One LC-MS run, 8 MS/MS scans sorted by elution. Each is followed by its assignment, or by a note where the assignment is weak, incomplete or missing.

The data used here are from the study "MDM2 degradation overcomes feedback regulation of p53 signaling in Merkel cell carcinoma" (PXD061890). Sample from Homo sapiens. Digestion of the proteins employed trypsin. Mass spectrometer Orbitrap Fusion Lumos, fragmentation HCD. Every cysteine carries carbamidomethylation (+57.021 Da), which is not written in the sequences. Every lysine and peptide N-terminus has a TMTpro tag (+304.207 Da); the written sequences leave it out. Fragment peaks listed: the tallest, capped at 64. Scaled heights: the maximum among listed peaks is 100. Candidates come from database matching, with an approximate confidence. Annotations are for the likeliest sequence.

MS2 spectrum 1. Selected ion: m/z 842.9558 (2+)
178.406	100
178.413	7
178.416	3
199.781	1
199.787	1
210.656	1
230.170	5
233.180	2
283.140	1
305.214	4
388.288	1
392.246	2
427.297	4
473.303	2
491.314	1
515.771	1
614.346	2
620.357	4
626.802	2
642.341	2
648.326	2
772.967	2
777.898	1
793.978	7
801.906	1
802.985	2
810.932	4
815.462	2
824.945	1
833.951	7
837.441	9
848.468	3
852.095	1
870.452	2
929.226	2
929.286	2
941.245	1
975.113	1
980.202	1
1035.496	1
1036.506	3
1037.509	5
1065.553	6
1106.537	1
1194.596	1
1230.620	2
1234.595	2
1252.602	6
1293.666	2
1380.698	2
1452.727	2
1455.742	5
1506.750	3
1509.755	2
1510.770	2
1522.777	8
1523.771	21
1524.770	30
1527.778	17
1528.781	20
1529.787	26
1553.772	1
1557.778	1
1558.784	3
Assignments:
* 815.46 = y5
* 1065.55 = y7 +VE[Cation:Na]
* 1194.60 = y8 +E
* 1293.67 = y9 +V
* 392.25 = b1 +S
* 491.31 = b2 +V
* 620.36 = b3 +E
* 870.45 = b5 +VE[Cation:Na]
* 1234.60 = b9
* 473.30 = b2-18
* 833.95 = parent-18^2+
* 305.21 = cleaved tag
Ranked matches: {"SVEVEGYGSK with a sodium ion in place of a proton (+21.982 Da) (unlocalised)": 0.40}

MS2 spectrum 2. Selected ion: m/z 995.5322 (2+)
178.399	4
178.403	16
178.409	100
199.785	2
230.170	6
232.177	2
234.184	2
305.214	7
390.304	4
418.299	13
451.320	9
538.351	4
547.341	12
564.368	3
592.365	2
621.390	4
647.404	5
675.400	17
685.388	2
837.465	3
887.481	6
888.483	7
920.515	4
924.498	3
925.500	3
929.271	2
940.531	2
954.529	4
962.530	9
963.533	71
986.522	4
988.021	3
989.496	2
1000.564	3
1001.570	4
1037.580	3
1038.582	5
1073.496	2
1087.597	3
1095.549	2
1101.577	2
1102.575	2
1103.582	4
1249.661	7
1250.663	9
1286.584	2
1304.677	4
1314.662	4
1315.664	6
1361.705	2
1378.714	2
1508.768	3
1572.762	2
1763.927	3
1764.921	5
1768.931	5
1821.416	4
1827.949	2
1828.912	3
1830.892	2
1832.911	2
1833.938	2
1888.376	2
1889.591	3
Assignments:
* 451.32 = y1 +K
* 538.35 = y2 +S
* 685.39 = y3 +M[Oxidation]
* 1101.58 = y7
* 418.30 = b1 +L
* 547.34 = b2 +E
* 675.40 = b3 +Q
* 887.48 = b5 +PD
* 1000.56 = b6 +L
* 1087.60 = b7 +S
* 621.39 = y3-64
* 837.47 = y5-64
* 924.50 = y6-64
* 1037.58 = y7-64
* 1249.66 = y9-64
* 390.30 = a1
* 647.40 = a3
* 962.53 = parent-64^2+
* 305.21 = cleaved tag
* 888.48 = b5 iso1
* 925.50 = y6-64 iso1
* 1001.57 = b6 iso1
* 1038.58 = y7-64 iso1
* 1102.58 = y7 iso1
* 1103.58 = y7 iso2
* 1250.66 = y9-64 iso1
Ranked matches: {"LEQPDLSSEM[Oxidation]SK via the M+2 peak": 0.99}

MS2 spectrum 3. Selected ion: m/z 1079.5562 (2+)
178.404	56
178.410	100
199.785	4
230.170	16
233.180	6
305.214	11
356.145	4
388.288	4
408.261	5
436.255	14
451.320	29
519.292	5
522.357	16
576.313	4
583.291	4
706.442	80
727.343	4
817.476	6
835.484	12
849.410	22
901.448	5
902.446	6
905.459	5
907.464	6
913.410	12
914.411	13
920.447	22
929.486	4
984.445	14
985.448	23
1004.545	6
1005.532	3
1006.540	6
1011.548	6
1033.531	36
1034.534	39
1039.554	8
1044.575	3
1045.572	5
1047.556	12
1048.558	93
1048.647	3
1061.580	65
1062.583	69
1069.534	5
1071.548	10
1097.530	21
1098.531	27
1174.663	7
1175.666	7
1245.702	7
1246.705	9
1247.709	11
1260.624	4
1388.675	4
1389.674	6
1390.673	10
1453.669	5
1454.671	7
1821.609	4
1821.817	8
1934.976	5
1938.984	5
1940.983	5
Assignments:
* 451.32 = y1 +K
* 522.36 = y2 +A
* 706.44 = y4 +PS
* 835.48 = y5 +E
* 1061.58 = y7 +PE
* 1174.66 = y8 +L
* 1245.70 = y9 +A
* 436.26 = b1 +M
* 583.29 = b2 +M[Oxidation]
* 727.34 = b4 +GS
* 913.41 = b6 +AD
* 984.45 = b7 +A
* 1097.53 = b8 +L
* 817.48 = y5-18
* 519.29 = b2-64
* 576.31 = b3-64
* 849.41 = b6-64
* 920.45 = b7-64
* 1033.53 = b8-64
* 1388.68 = b11-64
* 408.26 = a1
* 1069.53 = a8
* 1047.56 = parent-64^2+
* 356.15 = internal PEE
* 305.21 = cleaved tag
* 1034.53 = b8-64 iso1
* 1062.58 = y7 iso1
* 1098.53 = b8 iso1
* 1175.67 = y8 iso1
* 1246.71 = y9 iso1
* 1247.71 = y9 iso2
* 1389.67 = b11-64 iso1
* 1390.67 = b11-64 iso2
Ranked matches: {"MM[Oxidation]GSADALPEEPSAK": 0.95}

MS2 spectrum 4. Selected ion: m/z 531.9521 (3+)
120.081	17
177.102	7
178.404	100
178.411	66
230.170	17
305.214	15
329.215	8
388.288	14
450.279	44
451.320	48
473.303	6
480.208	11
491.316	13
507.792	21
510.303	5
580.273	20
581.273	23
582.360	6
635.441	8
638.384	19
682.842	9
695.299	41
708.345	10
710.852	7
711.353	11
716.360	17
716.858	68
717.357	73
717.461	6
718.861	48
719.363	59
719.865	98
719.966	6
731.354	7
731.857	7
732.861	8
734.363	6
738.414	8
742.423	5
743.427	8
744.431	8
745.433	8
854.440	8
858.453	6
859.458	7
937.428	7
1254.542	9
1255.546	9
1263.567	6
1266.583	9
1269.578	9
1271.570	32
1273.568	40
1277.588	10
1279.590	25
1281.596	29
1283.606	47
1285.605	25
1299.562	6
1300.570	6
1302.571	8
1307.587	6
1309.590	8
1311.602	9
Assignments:
* 451.32 = y1 +K
* 635.44 = y3 +AL
* 450.28 = y5^2+ +LE[Cation:Na]
* 507.79 = y6^2+ +D
* 580.27 = b2 +CD
* 695.30 = b3 +D
* 305.21 = cleaved tag
Ranked matches: {"CDDLEALK with a sodium ion in place of a proton (+21.982 Da) (unlocalised)": 0.30}

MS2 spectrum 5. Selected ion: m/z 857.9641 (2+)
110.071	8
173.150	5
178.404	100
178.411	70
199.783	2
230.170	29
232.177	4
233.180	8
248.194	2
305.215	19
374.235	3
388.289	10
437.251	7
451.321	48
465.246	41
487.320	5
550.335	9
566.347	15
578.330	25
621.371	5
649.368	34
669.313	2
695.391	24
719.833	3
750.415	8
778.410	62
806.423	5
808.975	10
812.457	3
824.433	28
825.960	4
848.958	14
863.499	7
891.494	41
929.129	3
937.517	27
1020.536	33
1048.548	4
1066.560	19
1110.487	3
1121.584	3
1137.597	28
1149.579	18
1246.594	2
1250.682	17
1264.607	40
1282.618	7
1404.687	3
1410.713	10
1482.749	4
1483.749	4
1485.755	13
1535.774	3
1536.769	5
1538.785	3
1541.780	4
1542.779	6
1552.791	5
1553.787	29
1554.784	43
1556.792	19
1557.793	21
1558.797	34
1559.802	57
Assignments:
* 451.32 = y1 +K
* 566.35 = y2 +D
* 695.39 = y3 +E
* 824.43 = y4 +E
* 937.52 = y5 +I
* 1066.56 = y6 +E
* 1137.60 = y7 +A
* 1250.68 = y8 +L
* 465.25 = b1 +C
* 578.33 = b2 +L
* 649.37 = b3 +A
* 778.41 = b4 +E
* 891.49 = b5 +I
* 1020.54 = b6 +E
* 1149.58 = b7 +E
* 1264.61 = b8 +D
* 806.42 = y4-18
* 1048.55 = y6-18
* 1246.59 = b8-18
* 437.25 = a1
* 550.34 = a2
* 621.37 = a3
* 750.42 = a4
* 863.50 = a5
* 1121.58 = a7
* 848.96 = parent-18^2+
* 305.22 = cleaved tag
Ranked matches: {"CLAEIEEDK": 0.99}

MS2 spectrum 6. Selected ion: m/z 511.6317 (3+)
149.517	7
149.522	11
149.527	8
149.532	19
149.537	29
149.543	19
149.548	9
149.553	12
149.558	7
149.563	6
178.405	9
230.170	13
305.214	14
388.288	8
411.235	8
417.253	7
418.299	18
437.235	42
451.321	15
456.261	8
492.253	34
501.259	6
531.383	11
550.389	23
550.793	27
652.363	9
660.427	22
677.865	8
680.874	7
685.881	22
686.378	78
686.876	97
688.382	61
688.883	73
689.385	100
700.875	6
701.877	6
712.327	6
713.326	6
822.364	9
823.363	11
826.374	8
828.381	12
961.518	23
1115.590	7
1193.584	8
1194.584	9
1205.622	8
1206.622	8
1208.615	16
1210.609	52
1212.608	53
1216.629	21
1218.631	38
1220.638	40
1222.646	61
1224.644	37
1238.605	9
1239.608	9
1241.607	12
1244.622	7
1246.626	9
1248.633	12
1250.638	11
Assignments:
* 451.32 = y1 +K
* 550.39 = y2 +V
* 437.24 = y5^2+ +GED[Cation:Na]
* 1115.59 = y7 +LE
* 418.30 = b1 +L
* 531.38 = b2 +L
* 660.43 = b3 +E
* 305.21 = cleaved tag
Ranked matches: {"LLEGEDVK with a sodium ion in place of a proton (+21.982 Da); the site is not settled": 0.40}

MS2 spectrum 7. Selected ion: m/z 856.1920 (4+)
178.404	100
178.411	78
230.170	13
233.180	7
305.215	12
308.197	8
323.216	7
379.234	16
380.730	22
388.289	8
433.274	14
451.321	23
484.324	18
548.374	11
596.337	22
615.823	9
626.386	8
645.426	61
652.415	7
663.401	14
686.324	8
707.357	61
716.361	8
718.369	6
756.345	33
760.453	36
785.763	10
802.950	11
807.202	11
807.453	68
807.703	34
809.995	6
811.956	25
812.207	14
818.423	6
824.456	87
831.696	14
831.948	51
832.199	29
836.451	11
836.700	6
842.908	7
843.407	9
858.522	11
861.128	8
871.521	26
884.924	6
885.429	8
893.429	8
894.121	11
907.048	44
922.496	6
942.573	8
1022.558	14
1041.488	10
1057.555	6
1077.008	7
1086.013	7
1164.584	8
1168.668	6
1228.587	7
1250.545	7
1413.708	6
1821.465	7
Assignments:
* 451.32 = y1 +K
* 663.40 = y3 +PD
* 760.45 = y4 +P
* 380.73 = y4^2+
* 626.39 = y9^2+
* 433.27 = b1 +Q
* 686.32 = b10^2+
* 842.91 = b13^2+ +IAE
* 893.43 = b14^2+ +T
* 884.92 = b14-17^2+
* 1041.49 = b17-17^2+
* 1077.01 = b18-17^2+
* 305.22 = cleaved tag
* 843.41 = b13^2+ iso1
* 885.43 = b14-17^2+ iso1
Ranked matches: {"QHSACASTSHIAETPESAPPIALPPDK via the M+1 peak": 0.90}

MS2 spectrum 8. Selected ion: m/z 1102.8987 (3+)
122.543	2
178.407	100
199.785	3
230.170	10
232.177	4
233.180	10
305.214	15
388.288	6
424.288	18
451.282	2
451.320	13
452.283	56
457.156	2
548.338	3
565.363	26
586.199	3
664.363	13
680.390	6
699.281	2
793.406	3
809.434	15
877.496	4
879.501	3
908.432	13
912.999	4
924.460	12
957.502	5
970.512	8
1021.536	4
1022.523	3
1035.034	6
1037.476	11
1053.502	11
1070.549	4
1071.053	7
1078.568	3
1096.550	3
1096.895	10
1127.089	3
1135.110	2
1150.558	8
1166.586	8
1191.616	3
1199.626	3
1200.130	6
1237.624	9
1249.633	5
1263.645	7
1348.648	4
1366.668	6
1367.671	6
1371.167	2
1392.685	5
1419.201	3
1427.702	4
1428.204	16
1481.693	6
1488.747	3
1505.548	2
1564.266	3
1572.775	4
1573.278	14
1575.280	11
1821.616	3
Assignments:
* 451.32 = y1 +K
* 565.36 = y2 +N
* 680.39 = y3 +D
* 809.43 = y4 +E
* 924.46 = y5 +D
* 1053.50 = y6 +E
* 1166.59 = y7 +L
* 1237.62 = y8 +A
* 1366.67 = y9 +E
* 1481.69 = y10 +D
* 957.50 = y11^2+ +K
* 1078.57 = y13^2+ +LE
* 1135.11 = y14^2+ +I
* 1199.63 = y15^2+ +E
* 1427.70 = y19^2+
* 452.28 = b1 +F
* 664.36 = b3 +PD
* 793.41 = b4 +E
* 908.43 = b5 +D
* 1037.48 = b6 +E
* 1150.56 = b7 +I
* 1263.65 = b8 +L
* 1392.69 = b9 +E
* 913.00 = b10^2+ +K
* 970.51 = b11^2+ +D
* 1035.03 = b12^2+ +E
* 1070.55 = b13^2+ +A
* 1127.09 = b14^2+ +L
* 1191.62 = b15^2+ +E
* 1371.17 = b18^2+ +DED
* 548.34 = y2-17
* 1348.65 = y9-18
* 424.29 = a1
* 1096.55 = parent-18^3+
* 1096.90 = parent-17^3+
* 457.16 = internal PDED
* 586.20 = internal PDEDE
* 699.28 = internal PDEDEI
* 305.21 = cleaved tag
* 1071.05 = b13^2+ iso1
* 1200.13 = y15^2+ iso1
* 1367.67 = y9 iso1
* 1428.20 = y19^2+ iso1
Ranked matches: {"FPDEDEILEKDEALEDEDNK via the M+1 peak": 0.99}